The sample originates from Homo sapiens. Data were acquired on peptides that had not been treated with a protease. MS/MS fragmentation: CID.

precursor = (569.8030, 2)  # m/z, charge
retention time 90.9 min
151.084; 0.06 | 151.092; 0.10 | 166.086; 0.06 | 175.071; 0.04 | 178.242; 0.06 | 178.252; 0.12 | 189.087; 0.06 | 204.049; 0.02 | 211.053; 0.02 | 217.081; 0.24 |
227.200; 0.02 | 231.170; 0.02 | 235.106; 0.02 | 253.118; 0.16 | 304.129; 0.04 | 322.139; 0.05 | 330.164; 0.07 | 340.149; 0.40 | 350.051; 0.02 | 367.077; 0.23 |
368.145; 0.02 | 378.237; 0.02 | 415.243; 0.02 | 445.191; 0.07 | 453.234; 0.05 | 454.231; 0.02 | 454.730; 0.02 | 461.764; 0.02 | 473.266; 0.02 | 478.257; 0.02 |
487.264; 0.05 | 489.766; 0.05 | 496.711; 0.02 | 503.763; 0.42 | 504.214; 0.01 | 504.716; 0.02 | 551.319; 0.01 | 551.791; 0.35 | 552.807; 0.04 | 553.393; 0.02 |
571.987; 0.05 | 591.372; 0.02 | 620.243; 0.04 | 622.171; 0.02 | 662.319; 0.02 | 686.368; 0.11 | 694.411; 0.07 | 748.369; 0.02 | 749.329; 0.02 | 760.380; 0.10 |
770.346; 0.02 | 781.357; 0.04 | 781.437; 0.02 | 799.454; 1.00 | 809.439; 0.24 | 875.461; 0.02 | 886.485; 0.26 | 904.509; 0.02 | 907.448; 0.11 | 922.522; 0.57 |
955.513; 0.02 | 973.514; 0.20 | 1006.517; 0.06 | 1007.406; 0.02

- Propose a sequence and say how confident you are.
  SELDKLLSSF
Match confidence: very high

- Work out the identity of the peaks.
  166.086 = y1; 175.071 = internal SS; 189.087 = a2; 217.081 = b2; 235.106 = y2-H2O; 253.118 = y2; 322.139 = y3-H2O; 330.164 = b3; 340.149 = y3; 445.191 = b4; 453.234 = y4; 461.764 = y8++; 478.257 = b9-H2O++; 487.264 = b9++; 686.368 = b6; 694.411 = y6; 781.437 = b7-H2O; 799.454 = b7; 809.439 = y7; 886.485 = b8; 904.509 = y8-H2O; 922.522 = y8; 955.513 = b9-H2O; 973.514 = b9

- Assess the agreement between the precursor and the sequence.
  The calculated m/z comes out at 569.8032, for an error of -0.3 ppm.

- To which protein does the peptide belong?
  Centromere protein F (CENPF, P49454), residues 2227 to 2236.

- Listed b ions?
  b2, b3, b4, b6, b7, b8 and b9.